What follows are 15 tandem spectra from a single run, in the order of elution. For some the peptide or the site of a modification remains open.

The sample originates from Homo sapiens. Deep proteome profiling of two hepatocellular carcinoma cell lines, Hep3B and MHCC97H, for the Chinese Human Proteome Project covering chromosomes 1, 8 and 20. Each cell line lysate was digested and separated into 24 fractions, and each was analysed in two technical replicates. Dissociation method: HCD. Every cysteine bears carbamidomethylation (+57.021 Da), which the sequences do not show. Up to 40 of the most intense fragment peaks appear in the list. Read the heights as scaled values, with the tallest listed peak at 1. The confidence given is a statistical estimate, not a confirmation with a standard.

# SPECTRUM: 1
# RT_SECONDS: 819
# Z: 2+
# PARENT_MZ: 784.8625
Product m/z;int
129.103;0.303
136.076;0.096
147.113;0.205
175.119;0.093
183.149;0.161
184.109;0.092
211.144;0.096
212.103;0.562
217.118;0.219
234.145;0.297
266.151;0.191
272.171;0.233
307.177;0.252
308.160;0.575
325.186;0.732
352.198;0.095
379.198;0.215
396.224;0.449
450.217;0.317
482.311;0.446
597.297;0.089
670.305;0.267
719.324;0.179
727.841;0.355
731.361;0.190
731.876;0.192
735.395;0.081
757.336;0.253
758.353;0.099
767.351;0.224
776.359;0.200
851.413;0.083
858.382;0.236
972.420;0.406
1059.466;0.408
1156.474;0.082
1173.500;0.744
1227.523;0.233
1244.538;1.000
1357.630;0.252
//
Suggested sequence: NPLANSNTSGYSESK, confident, 99%
PTMs: none | Precursor mass error: -0.6 ppm | Protein match: E3 ubiquitin-protein ligase TRIP12 (TRIP12, Q14669)
Ions assigned:
mz,ion
129.10,y1-18
136.08,imm Y
147.11,y1
183.15,internal PL-28
184.11,a2
211.14,internal PL
212.10,b2
217.12,y2-17
234.15,y2
307.18,b3-18
308.16,b3-17
325.19,b3
379.20,b4-17
396.22,b4
450.22,y4
597.30,b6
670.31,y6
719.32,y14-17(2+)
727.84,y14(2+)
757.34,y7
858.38,y8
972.42,y9
1059.47,y10
1156.47,y11-17
1173.50,y11
1227.52,y12-17
1244.54,y12
1357.63,y13

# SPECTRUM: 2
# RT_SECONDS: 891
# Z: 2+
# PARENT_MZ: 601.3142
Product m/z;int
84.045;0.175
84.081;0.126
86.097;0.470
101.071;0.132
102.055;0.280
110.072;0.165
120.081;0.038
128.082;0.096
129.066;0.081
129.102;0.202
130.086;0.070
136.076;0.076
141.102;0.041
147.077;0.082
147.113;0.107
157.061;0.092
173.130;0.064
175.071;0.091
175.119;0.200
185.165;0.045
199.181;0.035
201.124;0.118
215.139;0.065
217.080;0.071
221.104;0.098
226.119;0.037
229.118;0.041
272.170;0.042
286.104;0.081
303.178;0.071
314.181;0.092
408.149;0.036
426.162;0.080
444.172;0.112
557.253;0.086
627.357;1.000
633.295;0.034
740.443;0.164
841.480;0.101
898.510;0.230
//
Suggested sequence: SSEGTIPQVQR, confident, 99%
PTMs: none | Precursor mass error: +3.3 ppm | Protein match: U3 small nucleolar RNA-associated protein 14 homolog A (UTP14A, Q9BVJ6)
Ions assigned:
mz,ion
84.05,imm E-18
86.10,imm L/I
101.07,imm Q
102.06,imm E
147.08,a2
157.06,b2-18
175.07,b2
175.12,y1
215.14,internal TI
217.08,internal SE
226.12,internal PQ
286.10,b3-18
303.18,y2
314.18,y5(2+)
444.17,b5-18
557.25,b6-18
627.36,y5
740.44,y6
898.51,y8

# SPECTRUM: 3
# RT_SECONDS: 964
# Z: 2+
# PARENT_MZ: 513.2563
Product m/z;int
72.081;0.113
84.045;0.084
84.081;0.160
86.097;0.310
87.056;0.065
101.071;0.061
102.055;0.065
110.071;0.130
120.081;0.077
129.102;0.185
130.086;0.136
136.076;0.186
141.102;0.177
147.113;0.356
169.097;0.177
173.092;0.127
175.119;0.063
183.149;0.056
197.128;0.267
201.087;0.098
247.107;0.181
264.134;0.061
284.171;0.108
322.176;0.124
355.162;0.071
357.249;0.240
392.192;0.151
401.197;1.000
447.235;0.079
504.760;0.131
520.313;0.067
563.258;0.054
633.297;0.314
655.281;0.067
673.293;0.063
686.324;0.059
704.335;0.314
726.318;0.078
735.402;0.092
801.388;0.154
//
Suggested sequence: (-17.03)-QLPAGEYHK, confident, 99%
PTMs: cyclisation to pyroglutamate on the N-terminus | Precursor mass error: +0.2 ppm | Protein match: Vitamin K-dependent gamma-carboxylase (GGCX, P38435)
Ions assigned:
mz,ion
84.05,a1
84.08,imm K-17
86.10,imm L/I
101.07,imm Q
102.06,imm E
110.07,imm H
129.10,y1-18
130.09,y1-17
136.08,imm Y
141.10,internal PA-28
147.11,y1
169.10,internal PA
197.13,a2
284.17,y2
322.18,b3
355.16,internal PAGE
392.19,y7-18(2+)
401.20,y7(2+)
447.24,y3
633.30,y5
655.28,internal PAGEYH
686.32,y6-18
704.34,y6
801.39,y7

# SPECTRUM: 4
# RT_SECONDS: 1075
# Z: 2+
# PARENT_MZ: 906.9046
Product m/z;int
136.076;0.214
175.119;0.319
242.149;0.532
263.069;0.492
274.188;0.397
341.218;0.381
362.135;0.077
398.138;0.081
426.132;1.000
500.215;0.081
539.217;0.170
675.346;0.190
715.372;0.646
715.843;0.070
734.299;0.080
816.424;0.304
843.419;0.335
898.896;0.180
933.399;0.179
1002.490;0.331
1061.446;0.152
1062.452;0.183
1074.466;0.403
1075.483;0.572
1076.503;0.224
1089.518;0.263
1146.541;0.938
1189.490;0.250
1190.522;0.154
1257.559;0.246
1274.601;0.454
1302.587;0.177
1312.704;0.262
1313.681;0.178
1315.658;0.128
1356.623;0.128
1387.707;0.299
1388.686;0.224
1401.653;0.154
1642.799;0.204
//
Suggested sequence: M(+15.99)DYLQGSGETPQTDVR, confident, 99%
PTMs: oxidation on M1 | Precursor mass error: -2.7 ppm | Protein match: Neutral alpha-glucosidase AB (GANAB, Q14697)
Ions assigned:
mz,ion
136.08,imm Y
175.12,y1
242.15,internal LQ
263.07,b2
274.19,y2
362.14,b3-64
398.14,a3
426.13,b3
539.22,b4
715.37,y6
816.42,y7
933.40,b9-64
1002.49,y9
1089.52,y10
1146.54,y11
1257.56,y12-17
1274.60,y12

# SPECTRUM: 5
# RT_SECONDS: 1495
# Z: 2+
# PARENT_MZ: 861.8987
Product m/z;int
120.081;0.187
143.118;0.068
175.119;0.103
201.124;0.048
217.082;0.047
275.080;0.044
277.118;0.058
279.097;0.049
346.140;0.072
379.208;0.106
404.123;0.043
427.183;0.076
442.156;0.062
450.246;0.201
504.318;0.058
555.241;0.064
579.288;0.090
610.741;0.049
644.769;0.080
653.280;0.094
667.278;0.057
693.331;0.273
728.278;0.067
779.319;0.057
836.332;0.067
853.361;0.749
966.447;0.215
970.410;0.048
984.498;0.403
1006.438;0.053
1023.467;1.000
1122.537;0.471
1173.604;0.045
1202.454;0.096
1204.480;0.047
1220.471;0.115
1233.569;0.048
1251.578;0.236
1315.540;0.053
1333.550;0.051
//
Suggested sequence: EDNIEVGICNEAGFR, fairly confident, 90%
PTMs: only the fixed ones | Precursor mass error: +8.7 ppm | Protein match: Proteasome subunit alpha type-2 (PSMA2, P25787)
Ions assigned:
mz,ion
120.08,imm F
175.12,y1
217.08,a2
275.08,internal CN
379.21,y3
404.12,internal CNE
427.18,y7(2+)
450.25,y4
579.29,y5
693.33,y6
836.33,y7-17
853.36,y7
966.45,y8
1006.44,y9-17
1023.47,y9
1122.54,y10
1233.57,y11-18
1251.58,y11

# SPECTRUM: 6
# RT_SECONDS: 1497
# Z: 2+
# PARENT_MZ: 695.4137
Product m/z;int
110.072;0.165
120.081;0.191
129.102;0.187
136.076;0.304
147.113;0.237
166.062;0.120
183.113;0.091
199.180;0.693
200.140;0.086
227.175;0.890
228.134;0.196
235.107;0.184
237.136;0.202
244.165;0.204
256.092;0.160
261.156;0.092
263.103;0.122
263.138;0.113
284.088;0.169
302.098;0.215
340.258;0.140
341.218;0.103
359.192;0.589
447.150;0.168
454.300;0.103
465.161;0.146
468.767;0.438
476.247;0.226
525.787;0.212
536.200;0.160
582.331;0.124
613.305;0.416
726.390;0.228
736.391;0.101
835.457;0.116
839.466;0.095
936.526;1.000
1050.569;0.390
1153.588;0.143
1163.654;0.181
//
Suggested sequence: LLLNPLLHGSAGGK, confident, 99%
PTMs: none | Precursor mass error: -0.8 ppm | Protein match: Ribonucleoprotein PTB-binding 1 (RAVER1, Q8IY67)
Ions assigned:
mz,ion
110.07,imm H
129.10,y1-18
147.11,y1
199.18,a2
200.14,internal LN-28
227.18,b2
228.13,internal LN
261.16,y3
340.26,b3
341.22,internal LLN
454.30,b4
468.77,y10(2+)
476.25,y6
525.79,y11(2+)
582.33,y12(2+)
613.31,y7
726.39,y8
839.47,y9
936.53,y10
1050.57,y11
1163.65,y12

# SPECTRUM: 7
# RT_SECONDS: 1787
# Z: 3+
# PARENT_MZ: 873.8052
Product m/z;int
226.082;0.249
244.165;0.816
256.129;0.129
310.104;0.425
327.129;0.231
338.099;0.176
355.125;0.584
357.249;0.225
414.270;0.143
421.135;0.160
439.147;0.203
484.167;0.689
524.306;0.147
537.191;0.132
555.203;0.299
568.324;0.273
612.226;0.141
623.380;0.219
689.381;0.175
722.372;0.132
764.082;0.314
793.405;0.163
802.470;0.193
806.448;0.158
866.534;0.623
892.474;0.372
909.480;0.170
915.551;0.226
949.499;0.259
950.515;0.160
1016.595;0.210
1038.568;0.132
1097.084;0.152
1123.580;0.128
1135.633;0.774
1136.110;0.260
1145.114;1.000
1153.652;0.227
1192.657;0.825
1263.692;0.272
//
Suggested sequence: AMKPVETHSLQMLHTILSTGSPLK, fairly confident, 90%
PTMs: none | Precursor mass error: +0.5 ppm | Protein match: Acetoacetyl-CoA synthetase (AACS, Q86V21)
Ions assigned:
mz,ion
357.25,y3
568.32,y11-18(2+)
689.38,y7
793.41,b14-18(2+)
802.47,y8
806.45,y22(3+)
909.48,b16(2+)
915.55,y9
1016.60,y10
1136.11,y21-18(2+)
1145.11,y21(2+)
1153.65,y11

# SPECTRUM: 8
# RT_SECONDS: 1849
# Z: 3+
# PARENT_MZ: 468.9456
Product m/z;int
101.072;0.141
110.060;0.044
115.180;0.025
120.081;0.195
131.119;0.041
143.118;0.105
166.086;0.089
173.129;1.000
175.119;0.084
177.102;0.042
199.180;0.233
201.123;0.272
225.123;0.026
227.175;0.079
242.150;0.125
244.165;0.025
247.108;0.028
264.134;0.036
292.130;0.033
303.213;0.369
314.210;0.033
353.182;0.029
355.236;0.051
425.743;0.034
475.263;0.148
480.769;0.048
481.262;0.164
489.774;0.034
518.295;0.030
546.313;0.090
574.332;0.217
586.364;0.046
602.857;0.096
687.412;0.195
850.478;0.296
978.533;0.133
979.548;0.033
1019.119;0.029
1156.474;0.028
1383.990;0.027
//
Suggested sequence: SLLLQYLVGDKR, confident, 99%
PTMs: none | Precursor mass error: +0.9 ppm | Protein match: Mitochondrial import inner membrane translocase subunit Tim22 (TIMM22, Q9Y584)
Ions assigned:
mz,ion
101.07,imm Q
173.13,a2
175.12,y1
199.18,internal LL-28
201.12,b2
227.18,internal LL
242.15,internal LQ
264.13,internal QY-28
292.13,internal QY
303.21,y2
314.21,b3
355.24,internal LLQ
425.74,y7(2+)
475.26,y4
480.77,y8-18(2+)
481.26,y8-17(2+)
489.77,y8(2+)
518.30,internal LLQY
546.31,y9(2+)
574.33,y5
602.86,y10(2+)
687.41,y6
850.48,y7
978.53,y8

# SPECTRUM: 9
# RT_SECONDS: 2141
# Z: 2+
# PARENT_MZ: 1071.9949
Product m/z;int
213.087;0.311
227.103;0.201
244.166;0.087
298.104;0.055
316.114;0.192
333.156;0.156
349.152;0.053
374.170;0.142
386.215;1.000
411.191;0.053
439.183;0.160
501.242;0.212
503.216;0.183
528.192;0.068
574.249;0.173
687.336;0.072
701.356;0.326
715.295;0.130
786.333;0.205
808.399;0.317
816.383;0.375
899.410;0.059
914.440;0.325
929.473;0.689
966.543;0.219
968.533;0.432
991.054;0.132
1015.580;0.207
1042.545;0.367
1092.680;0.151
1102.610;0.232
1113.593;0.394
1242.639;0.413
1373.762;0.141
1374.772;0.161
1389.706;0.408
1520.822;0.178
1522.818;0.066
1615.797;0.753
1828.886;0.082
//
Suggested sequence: EGEPDPEFEAILDTVDPNR, confident, 99%
PTMs: none | Precursor mass error: -0.0 ppm | Protein match: Spectrin alpha chain, non-erythrocytic 1 (SPTAN1, Q13813)
Ions assigned:
mz,ion
213.09,internal PD
227.10,internal EP
298.10,b3-18
316.11,b3
374.17,internal PEF
386.22,y3
439.18,internal EPDP
501.24,y4
503.22,internal PEFE
528.19,b5
574.25,internal PEFEA
687.34,internal PEFEAI
701.36,y6
715.30,internal PDPEFE
808.40,y14(2+)
816.38,y7
914.44,y16(2+)
929.47,y8
1042.55,y9
1113.59,y10
1242.64,y11
1389.71,y12
1615.80,y14

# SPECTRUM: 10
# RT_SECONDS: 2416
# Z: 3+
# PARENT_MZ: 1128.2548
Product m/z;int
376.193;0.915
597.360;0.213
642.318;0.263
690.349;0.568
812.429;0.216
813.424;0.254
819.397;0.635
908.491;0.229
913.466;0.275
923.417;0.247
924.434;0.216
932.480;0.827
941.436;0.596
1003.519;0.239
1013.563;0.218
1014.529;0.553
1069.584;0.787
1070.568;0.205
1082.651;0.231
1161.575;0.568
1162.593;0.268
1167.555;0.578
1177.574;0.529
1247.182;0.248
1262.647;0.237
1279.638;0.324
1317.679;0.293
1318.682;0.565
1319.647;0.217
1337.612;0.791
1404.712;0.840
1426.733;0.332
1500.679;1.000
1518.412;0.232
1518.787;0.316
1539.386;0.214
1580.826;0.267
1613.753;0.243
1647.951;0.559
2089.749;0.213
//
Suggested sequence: LSTLTVSQSLPVLSTLQLYCSSALENTVSNR picked at isotope +1, tentative, 40% or LSTLTVSQ(+0.98)SLPVLSTLQLYCSSALENTVSNR, tentative, 40% or LSTLTVSQSLPVLSTLQ(+0.98)LYCSSALENTVSNR, doubtful, 5%
Protein match: Serine/threonine-protein kinase SMG1 (SMG1, Q96Q15)
Ions assigned under the best match:
mz,ion
376.19,y3
597.36,b6-18
690.35,y6
813.42,b8-17
819.40,y7
932.48,y8
1003.52,y9
1013.56,b10-17
1177.57,y11
1337.61,y12
1500.68,y13
1613.75,y14

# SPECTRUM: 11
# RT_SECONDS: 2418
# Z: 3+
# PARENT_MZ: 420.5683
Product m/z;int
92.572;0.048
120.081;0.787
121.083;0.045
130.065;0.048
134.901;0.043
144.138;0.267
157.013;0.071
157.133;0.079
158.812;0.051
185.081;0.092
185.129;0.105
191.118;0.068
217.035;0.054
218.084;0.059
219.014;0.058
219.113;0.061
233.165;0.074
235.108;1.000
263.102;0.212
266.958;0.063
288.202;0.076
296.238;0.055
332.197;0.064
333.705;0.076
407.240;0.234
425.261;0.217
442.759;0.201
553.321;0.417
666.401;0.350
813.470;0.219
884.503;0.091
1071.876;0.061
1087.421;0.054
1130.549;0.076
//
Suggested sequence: N(+0.98)FLAFIQHLR, confident, 99%
PTMs: deamidation on N1 | Precursor mass error: +0.7 ppm | Protein match: Microsomal triglyceride transfer protein large subunit (MTTP, P55157)
Ions assigned:
mz,ion
120.08,imm F
121.08,imm F M+1
157.13,internal LA-28
185.13,internal LA
191.12,internal AF-28
219.11,internal AF
235.11,a2
263.10,b2
288.20,y2
332.20,internal FLA
333.71,y5(2+)
407.24,y6(2+)
425.26,y3
442.76,y7(2+)
553.32,y4
666.40,y5
813.47,y6
884.50,y7

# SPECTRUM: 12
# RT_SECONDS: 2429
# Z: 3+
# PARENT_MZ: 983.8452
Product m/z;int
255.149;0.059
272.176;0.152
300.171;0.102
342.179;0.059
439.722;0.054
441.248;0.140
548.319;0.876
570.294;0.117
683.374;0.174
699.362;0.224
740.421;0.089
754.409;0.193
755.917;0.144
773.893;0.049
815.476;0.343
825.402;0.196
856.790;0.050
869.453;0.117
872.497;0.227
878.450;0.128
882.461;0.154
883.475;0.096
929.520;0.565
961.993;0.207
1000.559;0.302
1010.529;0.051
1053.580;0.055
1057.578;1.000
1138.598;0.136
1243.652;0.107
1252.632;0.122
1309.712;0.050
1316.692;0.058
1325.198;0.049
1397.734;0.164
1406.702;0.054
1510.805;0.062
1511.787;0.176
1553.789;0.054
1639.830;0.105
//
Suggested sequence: WLPPFVELAQQQGGPGWGAGGPGLPLYR picked at isotope +1, fairly confident, 90%
PTMs: none | Protein match: BLOC-2 complex member HPS6 (HPS6, Q86YV9)
Ions assigned:
mz,ion
272.18,a2
300.17,b2
342.18,internal PPF
441.25,internal PPFV
548.32,y4
570.29,internal PPFVE
683.37,internal PPFVEL
699.36,y14(2+)
740.42,b6
815.48,y7
869.45,b7
872.50,y8
929.52,y9
1000.56,y10
1053.58,b9
1057.58,y11
1243.65,y12
1309.71,b11
1325.20,y26(2+)
1397.73,y14
1511.79,y16
1639.83,y17

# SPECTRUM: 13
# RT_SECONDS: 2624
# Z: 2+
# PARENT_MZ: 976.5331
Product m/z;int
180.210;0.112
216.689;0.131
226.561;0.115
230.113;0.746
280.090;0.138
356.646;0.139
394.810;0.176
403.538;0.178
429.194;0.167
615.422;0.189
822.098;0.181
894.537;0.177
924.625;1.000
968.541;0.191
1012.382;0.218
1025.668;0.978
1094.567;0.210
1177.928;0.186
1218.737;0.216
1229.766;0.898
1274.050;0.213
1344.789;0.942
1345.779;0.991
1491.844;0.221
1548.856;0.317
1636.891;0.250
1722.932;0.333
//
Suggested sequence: TQSSGFN(+0.98)GFTPLVTLLLR, fairly confident, 90%
PTMs: deamidation on N7 | Precursor mass error: +5.2 ppm | Protein match: E3 ubiquitin-protein ligase HUWE1 (HUWE1, Q7Z6Z7)
Ions assigned:
mz,ion
230.11,b2
615.42,y5
924.63,y8
1025.67,y9
1229.77,y11
1344.79,y12
1491.84,y13
1548.86,y14
1722.93,y16

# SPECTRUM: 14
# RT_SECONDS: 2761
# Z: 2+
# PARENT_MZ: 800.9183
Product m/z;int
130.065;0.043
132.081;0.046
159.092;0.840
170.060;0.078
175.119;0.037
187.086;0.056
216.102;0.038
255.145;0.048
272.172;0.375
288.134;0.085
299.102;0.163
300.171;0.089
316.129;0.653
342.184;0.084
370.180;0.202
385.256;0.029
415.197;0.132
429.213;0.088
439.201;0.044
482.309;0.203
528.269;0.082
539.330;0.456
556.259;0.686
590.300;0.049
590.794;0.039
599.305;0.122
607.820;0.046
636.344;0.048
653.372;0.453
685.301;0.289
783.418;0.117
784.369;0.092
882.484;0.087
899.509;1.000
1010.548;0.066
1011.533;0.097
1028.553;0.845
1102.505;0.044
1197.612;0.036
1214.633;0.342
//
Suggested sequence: CLIWEVFNGPLPR, confident, 99%
PTMs: only the fixed ones | Precursor mass error: -0.7 ppm | Protein match: N-terminal kinase-like protein (SCYL1, Q96KG9)
Ions assigned:
mz,ion
159.09,imm W
175.12,y1
255.15,y2-17
272.17,y2
288.13,internal WE-28
300.17,internal IW
316.13,internal WE
385.26,y3
415.20,internal WEV
429.21,internal IWE
482.31,y4
539.33,y5
599.31,y10-17(2+)
607.82,y10(2+)
636.34,y6-17
653.37,y6
783.42,y7-17
882.48,y8-17
899.51,y8
1010.55,y9-18
1011.53,y9-17
1028.55,y9
1102.51,b9-17
1197.61,y10-17
1214.63,y10

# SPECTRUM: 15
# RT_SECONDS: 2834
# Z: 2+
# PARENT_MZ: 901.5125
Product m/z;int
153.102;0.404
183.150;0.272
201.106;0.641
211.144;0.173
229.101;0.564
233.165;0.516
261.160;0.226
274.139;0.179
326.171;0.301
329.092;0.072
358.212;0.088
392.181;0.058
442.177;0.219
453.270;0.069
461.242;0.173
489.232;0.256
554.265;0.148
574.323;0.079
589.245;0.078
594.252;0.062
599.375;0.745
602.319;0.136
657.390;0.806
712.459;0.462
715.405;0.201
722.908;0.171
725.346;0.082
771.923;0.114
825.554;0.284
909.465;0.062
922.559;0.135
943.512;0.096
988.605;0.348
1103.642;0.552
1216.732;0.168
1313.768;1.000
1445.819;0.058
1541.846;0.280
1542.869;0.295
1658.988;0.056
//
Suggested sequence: FIPMPLDYILPELLK, confident, 99%
PTMs: none | Precursor mass error: +0.3 ppm | Protein match: Branched-chain alpha-ketoacid dehydrogenase kinase (BCKDK, O14874)
Ions assigned:
mz,ion
183.15,internal IP-28
201.11,internal PM-28
211.14,internal IP
229.10,internal PM
233.17,a2
261.16,b2
326.17,internal PLD
358.21,b3
392.18,internal LDY
453.27,internal ILPE
489.23,internal PLDY
554.27,internal PMPLD
599.38,y5
602.32,internal PLDYI
657.39,y11(2+)
712.46,y6
715.41,internal PLDYIL
722.91,y12(2+)
825.55,y7
988.61,y8
1103.64,y9
1216.73,y10
1313.77,y11
1541.85,y13